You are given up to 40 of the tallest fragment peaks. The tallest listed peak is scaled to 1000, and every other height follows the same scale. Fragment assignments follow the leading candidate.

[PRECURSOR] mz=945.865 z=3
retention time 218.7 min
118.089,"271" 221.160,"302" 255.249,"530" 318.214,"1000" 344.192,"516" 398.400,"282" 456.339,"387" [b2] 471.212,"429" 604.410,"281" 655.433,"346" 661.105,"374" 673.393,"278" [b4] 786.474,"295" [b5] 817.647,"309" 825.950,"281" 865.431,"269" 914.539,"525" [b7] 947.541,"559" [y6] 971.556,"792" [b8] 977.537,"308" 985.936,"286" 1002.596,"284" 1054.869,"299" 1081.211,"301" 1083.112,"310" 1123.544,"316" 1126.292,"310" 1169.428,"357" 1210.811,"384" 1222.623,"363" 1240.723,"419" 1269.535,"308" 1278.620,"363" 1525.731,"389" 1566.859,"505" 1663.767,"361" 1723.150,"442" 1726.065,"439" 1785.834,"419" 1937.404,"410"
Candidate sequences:
* (tmt)-LLC(cam)GLGAGVSEAIFAVTPMETLK(tmt) (90%)
Theoretical neutral mass: 2834.5692 Da; Bonds covered: 6 of 22; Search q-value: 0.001; Protein: Citrate transport protein (MGAL_10B017470, A0A8B6GQ82); Position in protein: 134-156; Protein's organism: Mytilus galloprovincialis; Neutral mass: 2834.573 Da; Order not shown by the fragments: L1-L2, C3-G4, G6-A7, V9-T17, P18-K23

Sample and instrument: Species of origin: Mytilus galloprovincialis. Digest: trypsin. Measurements were performed with LTQ Orbitrap Elite as the instrument.